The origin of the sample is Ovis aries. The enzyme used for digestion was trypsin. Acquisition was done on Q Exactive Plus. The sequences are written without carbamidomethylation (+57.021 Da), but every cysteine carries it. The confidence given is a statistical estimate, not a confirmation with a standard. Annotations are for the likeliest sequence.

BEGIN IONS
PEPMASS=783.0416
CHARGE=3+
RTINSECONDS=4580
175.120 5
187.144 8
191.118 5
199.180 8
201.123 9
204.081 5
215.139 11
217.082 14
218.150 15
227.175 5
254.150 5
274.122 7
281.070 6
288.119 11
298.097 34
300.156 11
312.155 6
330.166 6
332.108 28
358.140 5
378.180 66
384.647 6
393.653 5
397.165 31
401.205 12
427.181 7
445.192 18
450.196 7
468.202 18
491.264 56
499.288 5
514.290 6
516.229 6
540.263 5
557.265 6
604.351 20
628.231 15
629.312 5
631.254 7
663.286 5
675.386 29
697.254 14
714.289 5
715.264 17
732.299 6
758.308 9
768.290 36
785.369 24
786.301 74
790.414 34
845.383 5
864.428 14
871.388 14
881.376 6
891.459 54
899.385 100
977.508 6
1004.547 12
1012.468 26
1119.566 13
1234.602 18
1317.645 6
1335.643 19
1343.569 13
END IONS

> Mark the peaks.
218.150 → y2 +AK
378.180 → y3 +C
491.264 → y4 +I
604.351 → y5 +I
675.386 → y6 +A
790.414 → y7 +D
891.459 → y8 +T
1004.547 → y9 +L
1119.566 → y10 +D
1234.602 → y11 +D
1335.643 → y12 +T
298.097 → b2 +CH
397.165 → b3 +V
468.202 → b4 +A
628.231 → b5 +C
715.264 → b6 +S
358.140 → b6^2
786.301 → b7 +A
393.653 → b7^2
899.385 → b8 +L
450.196 → b8^2
1012.468 → b9 +L
557.265 → b10^2 +T
1343.569 → b12 +DD
201.123 → y2-NH3
1317.645 → y12-H2O
697.254 → b6-H2O
768.290 → b7-H2O
384.647 → b7-H2O^2
881.376 → b8-H2O
663.286 → b12-H2O^2
758.308 → a7
871.388 → a8
187.144 → internal LT-CO
199.180 → internal LL-CO
215.139 → internal LT
217.082 → internal TD
227.175 → internal LL
274.122 → internal IC
288.119 → internal TDA
300.156 → internal DAI
312.155 → internal LTD-H2O
330.166 → internal LTD
332.108 → internal TDD
401.205 → internal LTDA
445.192 → internal LTDD

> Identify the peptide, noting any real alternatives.
CHVACSALLTDDLTDAIICAK, near certain

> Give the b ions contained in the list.
b2, b3, b4, b5, b6, b7, b8, b9, b10 and b12.

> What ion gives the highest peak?
m/z 899.385 corresponds to b8, i.e. the first 8 residues (CHVACSAL), charge 1+.

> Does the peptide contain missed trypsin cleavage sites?
None.

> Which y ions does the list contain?
y2, y3, y4, y5, y6, y7, y8, y9, y10, y11 and y12.